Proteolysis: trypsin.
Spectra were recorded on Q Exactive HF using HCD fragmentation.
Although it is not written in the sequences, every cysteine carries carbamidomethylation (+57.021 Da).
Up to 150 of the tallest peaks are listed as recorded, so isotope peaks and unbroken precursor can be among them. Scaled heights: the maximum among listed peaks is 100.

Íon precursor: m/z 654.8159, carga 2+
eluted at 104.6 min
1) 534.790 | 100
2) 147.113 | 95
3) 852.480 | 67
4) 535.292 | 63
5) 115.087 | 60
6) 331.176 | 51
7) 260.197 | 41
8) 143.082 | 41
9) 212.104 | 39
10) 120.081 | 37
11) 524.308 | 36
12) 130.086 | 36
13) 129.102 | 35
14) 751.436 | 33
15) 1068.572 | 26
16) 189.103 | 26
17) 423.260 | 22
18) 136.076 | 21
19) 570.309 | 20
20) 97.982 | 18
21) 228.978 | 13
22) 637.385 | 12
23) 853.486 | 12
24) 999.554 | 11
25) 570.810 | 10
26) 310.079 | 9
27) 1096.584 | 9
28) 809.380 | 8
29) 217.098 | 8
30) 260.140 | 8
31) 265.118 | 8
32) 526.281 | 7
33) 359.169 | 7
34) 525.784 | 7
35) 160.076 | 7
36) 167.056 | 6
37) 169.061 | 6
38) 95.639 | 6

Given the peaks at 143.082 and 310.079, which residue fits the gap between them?
Delta = 166.997; match: serine (S) with phosphorylation (residue mass 166.998).

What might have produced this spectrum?
AAS[+79.9663]FTNLTYIK
Match confidence: 0.99

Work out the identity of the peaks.
115.087 a2+; 120.081 imm F; 129.102 y1-H2O+; 130.086 y1-NH3+; 136.076 imm Y; 143.082 b2+; 147.113 y1+; 212.104 b3-H3PO4+; 260.197 y2+; 265.118 int(TY); 310.079 b3+; 359.169 b4-H3PO4+; 423.260 y3+; 524.308 y4+; 534.790 y9-H3PO4++; 535.292 y9-H3PO4++ isotope; 570.309 y10-H3PO4++; 570.810 y10-H3PO4++ isotope; 637.385 y5+; 751.436 y6+; 852.480 y7+; 853.486 y7+ isotope; 999.554 y8+; 1068.572 y9-H3PO4+

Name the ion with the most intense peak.
That peak, m/z 534.790, is y9-H3PO4++: the last 9 residues (SFTNLTYIK), charge 2+ after loss of phosphoric acid.

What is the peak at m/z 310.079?
m/z 310.079 corresponds to b3+, i.e. the first 3 residues (AAS), charge 1+.

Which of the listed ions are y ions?
y1, y2, y3, y4, y5, y6, y7 and y8.